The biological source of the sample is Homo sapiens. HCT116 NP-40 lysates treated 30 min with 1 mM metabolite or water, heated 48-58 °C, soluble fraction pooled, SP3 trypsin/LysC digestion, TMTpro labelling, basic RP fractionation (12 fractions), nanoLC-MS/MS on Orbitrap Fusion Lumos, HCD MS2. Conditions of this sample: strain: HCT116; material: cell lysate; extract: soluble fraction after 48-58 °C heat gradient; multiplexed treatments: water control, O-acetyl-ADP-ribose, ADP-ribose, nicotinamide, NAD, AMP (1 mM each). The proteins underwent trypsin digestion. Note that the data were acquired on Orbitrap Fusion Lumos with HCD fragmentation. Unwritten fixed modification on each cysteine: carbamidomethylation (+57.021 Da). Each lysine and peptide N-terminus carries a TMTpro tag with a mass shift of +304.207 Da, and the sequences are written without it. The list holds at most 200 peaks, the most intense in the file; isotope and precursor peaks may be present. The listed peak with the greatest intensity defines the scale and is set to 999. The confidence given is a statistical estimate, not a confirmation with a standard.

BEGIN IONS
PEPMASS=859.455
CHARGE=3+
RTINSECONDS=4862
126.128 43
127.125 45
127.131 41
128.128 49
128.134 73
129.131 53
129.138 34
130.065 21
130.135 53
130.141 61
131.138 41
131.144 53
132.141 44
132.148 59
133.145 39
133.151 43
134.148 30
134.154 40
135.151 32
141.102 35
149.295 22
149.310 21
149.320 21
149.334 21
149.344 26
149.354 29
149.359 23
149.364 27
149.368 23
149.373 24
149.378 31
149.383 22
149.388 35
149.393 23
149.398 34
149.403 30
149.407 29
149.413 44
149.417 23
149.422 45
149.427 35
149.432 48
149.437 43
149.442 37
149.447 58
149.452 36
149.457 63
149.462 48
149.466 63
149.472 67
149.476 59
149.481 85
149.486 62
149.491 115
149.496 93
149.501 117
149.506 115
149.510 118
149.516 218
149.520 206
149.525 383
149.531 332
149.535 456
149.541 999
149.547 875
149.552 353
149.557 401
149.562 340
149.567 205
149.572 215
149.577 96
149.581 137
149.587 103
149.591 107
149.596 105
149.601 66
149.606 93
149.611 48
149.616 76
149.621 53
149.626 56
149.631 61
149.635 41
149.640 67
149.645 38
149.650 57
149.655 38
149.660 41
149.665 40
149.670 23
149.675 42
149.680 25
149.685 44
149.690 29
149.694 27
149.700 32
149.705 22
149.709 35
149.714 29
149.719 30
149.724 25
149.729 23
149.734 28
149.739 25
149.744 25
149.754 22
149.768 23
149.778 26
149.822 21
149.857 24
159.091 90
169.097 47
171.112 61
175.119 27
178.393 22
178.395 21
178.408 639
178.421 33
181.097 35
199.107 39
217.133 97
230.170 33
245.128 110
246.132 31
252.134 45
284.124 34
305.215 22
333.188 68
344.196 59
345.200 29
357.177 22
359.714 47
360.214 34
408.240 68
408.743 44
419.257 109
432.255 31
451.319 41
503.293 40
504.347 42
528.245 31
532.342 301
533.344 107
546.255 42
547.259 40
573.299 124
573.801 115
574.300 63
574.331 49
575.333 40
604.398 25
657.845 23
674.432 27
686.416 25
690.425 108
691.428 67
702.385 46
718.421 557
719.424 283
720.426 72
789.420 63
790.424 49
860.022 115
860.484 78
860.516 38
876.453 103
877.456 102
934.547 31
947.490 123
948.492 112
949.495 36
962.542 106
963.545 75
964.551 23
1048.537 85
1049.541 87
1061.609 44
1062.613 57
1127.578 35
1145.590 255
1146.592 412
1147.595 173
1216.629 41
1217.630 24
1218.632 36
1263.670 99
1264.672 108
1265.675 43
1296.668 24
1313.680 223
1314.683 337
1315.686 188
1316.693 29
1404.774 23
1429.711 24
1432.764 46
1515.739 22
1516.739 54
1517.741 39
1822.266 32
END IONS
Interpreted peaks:
y1+ +R 175.119
y3+ +SA 333.188
y4+ +V 432.255
y5+ +A 503.293
y6+ +A 574.331
y7+ +Q 702.385
y8+ +S 789.420
y9+ +S 876.453
y10+ +A 947.490
y11+ +T 1048.537
y12+ +P 1145.590
y12++ 573.299
y13+ +A 1216.629
y14+ +P 1313.680
y16+ +SD 1515.739
b1+ +N 419.257
b2+ +L 532.342
b3+ +W 718.421
b5+ +PF 962.542
b6+ +V 1061.609
b8+ +SD 1263.670
y12-H2O+ 1127.578
a2+ 504.347
a3+ 690.425
a5+ 934.547
int(DPA) 284.124
int(PFV) 344.196
int(PTAS) 357.177
int(PFVSD) 546.255
imm. W 159.091
tag ion 305.215
reporter 126.128
reporter 127.125
reporter 127.131
reporter 128.128
reporter 128.134
reporter 129.131
reporter 129.138
reporter 130.135
reporter 130.141
reporter 131.138
reporter 131.144
reporter 132.141
reporter 132.148
reporter 133.145
reporter 133.151
reporter 134.148
reporter 134.154
reporter 135.151
int(PFV) 13C 345.200
b2+ 13C 533.344
y12++ 13C 573.801
y12++ 13C2 574.300
a3+ 13C 691.428
b3+ 13C 719.424
b3+ 13C2 720.426
y8+ 13C 790.424
y9+ 13C 877.456
y10+ 13C 948.492
y10+ 13C2 949.495
b5+ 13C 963.545
b5+ 13C2 964.551
y11+ 13C 1049.541
b6+ 13C 1062.613
y13+ 13C 1217.630
b8+ 13C 1264.672
b8+ 13C2 1265.675
y14+ 13C 1314.683
y14+ 13C2 1315.686
y14+ 13C3 1316.693
Sequences that fit:
1. NLWPFVSDPAPTASSQAAVSAR, secure
Monoisotopic mass: 2575.3355 Da
Explained intensity: 34%
Backbone bonds with an ion: 18 of 21
Taxon: Homo sapiens
Precursor neutral mass: 2575.343 Da
Residues the ladder does not order: P4-F5, S7-D8, S20-A21